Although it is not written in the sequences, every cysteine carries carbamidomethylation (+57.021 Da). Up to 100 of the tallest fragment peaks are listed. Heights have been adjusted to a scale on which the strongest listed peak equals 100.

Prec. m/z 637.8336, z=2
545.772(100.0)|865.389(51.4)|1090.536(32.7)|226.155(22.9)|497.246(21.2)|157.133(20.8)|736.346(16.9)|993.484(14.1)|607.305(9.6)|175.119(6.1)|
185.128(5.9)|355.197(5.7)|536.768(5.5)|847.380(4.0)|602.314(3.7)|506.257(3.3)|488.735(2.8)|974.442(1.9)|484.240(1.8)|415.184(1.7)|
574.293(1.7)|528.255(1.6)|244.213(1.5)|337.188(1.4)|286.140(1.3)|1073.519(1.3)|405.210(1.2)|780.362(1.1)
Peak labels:
545.772 → y(9)^2+
865.389 → y(7)
1090.536 → y(9)
226.155 → int PK
497.246 → y(8)^2+
157.133 → a(2)
736.346 → y(6)
993.484 → y(8)
607.305 → y(5)
175.119 → y(1)
185.128 → b(2)
355.197 → int PKE
536.768 → y(9)-H2O^2+
847.380 → y(7)-H2O
602.314 → y(10)^2+
506.257 → y(4)
488.735 → y(8)-NH3^2+
484.240 → int PKEE
337.188 → int PKE-H2O
1073.519 → y(9)-NH3
405.210 → y(3)
Best hit: ALPKEETTTER
Est. probability: 99%
Modified residues: none | Chemical formula: C53H91N15O21 | Monoisotopic mass: 1273.6514 Da | Share of listed intensity explained: 97% | Cleavages seen: 9 of 10 | From protein: Enhancer binding protein-1 (EHI_121780, C4M5C4) | Residues whose order the peaks leave open: T9-E10

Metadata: The sample was taken from Entamoeba histolytica HM-1:IMSS. Conditions of this sample: strain: HM-1:IMSS; material: trophozoites; genotype: empty vector (pEhEx-HA mock); treatment: DSP crosslinking; medium: BIS medium; extract: anti-HA co-immunoprecipitation eluate. Protein cleavage by trypsin. Acquired on Orbitrap Fusion Lumos.